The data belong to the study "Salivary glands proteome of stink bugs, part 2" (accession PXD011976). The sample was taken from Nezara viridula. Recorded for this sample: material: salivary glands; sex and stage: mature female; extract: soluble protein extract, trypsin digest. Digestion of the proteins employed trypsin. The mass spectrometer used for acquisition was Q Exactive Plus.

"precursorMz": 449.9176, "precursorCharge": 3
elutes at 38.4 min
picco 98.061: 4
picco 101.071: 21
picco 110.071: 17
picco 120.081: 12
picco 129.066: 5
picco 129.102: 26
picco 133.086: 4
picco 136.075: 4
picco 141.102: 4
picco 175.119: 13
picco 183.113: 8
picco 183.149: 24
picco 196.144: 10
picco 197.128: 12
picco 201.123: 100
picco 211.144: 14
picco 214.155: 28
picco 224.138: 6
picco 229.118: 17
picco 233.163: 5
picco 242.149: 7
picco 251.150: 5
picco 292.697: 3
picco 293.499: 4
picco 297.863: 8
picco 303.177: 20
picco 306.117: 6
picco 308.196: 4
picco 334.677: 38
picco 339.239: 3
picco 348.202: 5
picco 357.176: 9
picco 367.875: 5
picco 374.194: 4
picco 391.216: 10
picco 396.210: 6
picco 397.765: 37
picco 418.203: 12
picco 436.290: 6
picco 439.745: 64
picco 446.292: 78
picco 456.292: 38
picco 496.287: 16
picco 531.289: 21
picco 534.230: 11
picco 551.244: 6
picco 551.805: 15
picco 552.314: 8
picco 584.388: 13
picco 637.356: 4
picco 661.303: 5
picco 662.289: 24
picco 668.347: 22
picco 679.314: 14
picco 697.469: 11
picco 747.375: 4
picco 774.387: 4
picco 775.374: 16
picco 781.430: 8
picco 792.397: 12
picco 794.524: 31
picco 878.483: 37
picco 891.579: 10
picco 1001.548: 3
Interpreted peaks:
y1 175.119
y3 303.177
y4 418.203
y5 531.289
y6 668.347
y6(2+) 334.677
y7 781.430
y7(2+) 391.216
y8 878.483
y8(2+) 439.745
y9(2+) 496.287
b2 229.118
b3 357.176
a2 201.123
GA internal 129.066
IP-CO internal 183.149
IP internal 211.144
LQ-CO internal 214.155
LQ internal 242.149
LH internal 251.150
PLH internal 348.202
immonium Q 101.071
immonium H 110.071
Peptide call: DLQIPLHLDGAR
Reliability: secure
Formula: C59H98N18O18
Precursor mass error: +0.2 ppm
Cleavages seen: 9 of 11
Measured neutral mass: 1346.731 Da
Order not fixed by the main ion series: D1-L2, G10-A11
Another precursor seems to contribute: QGHLDQLLPPLKPLAR [z=4] - y4 456.292, y5 584.388, b6 679.314, y6 697.469, b7 792.397, y7 794.524, y8 891.579